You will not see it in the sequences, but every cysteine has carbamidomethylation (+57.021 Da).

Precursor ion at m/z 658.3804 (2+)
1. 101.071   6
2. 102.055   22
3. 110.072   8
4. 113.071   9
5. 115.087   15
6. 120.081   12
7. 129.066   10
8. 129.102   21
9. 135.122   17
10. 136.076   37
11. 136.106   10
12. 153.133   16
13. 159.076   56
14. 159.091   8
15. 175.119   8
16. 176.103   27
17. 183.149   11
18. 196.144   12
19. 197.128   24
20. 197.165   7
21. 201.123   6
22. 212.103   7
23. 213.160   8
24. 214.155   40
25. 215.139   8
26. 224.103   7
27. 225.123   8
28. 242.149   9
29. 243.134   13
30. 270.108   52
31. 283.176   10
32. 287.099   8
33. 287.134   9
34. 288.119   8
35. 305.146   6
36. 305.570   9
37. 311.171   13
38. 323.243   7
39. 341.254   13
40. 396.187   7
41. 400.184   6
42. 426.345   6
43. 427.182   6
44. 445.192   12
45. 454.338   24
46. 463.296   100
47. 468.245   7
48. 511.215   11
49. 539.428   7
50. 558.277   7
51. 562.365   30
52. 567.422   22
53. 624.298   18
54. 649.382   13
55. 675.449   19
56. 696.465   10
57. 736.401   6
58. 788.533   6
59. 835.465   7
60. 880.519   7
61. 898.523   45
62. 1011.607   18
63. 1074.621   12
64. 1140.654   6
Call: QIGDNLIVPGGVK[Label:13C(6)]
Posterior probability: 0.90
Elemental formula: C52[13C]6H100N16O18; Monoisotopic mass: 1314.7603 Da; Cleavages seen: 6 of 12; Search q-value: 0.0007; Source protein: Dihydropyrimidinase-related protein 3 (Dpysl3, Q62188); Precursor neutral mass: 1314.746 Da; Residues whose order the peaks leave open: Q1-I2, G3-N5, P9-V12
Identified fragments: [(101.071, "a1"), (135.122, "y1-H2O"), (136.106, "y1-NH3"), (153.133, "y1"), (212.103, "int(PGG)"), (214.155, "a2"), (225.123, "b2-NH3"), (242.149, "b2"), (287.099, "int(GDN)"), (311.171, "int(VPGG)"), (396.187, "b4-H2O"), (400.184, "int(IGDN)"), (463.296, "y5"), (511.215, "b5-NH3"), (562.365, "y6"), (624.298, "b6-NH3"), (649.382, "precursor-H2O++"), (675.449, "y7"), (736.401, "b7-H2O"), (788.533, "y8"), (835.465, "b8-H2O"), (1074.621, "y11")]

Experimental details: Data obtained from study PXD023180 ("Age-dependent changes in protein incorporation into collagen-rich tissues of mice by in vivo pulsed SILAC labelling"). Organism: Mus musculus. Peptides were produced with trypsin as the protease. The method of fragmentation was HCD.